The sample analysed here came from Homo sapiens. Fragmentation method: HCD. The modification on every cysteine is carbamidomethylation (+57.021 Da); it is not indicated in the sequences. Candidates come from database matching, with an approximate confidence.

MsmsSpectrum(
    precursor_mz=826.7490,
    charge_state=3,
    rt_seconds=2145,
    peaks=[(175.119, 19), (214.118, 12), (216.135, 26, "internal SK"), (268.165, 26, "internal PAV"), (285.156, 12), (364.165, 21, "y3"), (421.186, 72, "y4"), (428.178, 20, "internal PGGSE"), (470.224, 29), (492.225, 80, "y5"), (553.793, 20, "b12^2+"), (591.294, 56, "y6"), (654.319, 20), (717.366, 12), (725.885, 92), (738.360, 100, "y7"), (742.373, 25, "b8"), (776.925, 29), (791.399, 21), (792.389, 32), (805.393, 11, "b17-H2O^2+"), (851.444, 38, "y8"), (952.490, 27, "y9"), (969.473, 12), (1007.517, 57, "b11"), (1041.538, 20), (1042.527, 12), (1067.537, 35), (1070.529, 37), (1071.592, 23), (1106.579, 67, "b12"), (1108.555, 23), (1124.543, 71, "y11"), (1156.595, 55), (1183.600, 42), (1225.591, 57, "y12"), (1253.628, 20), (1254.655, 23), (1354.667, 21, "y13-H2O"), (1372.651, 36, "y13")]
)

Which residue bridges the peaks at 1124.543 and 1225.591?
Spacing 101.048 -> threonine (T), residue mass 101.048.

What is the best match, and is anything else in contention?
VSKPGGSEPPAVFTGDTLFVAGCGK
Est. probability: 0.99
Other contenders: none close

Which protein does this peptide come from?
Hydroxyacylglutathione hydrolase, mitochondrial (HAGH, Q16775), residues 167 to 191.

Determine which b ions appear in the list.
b8, b11 and b12.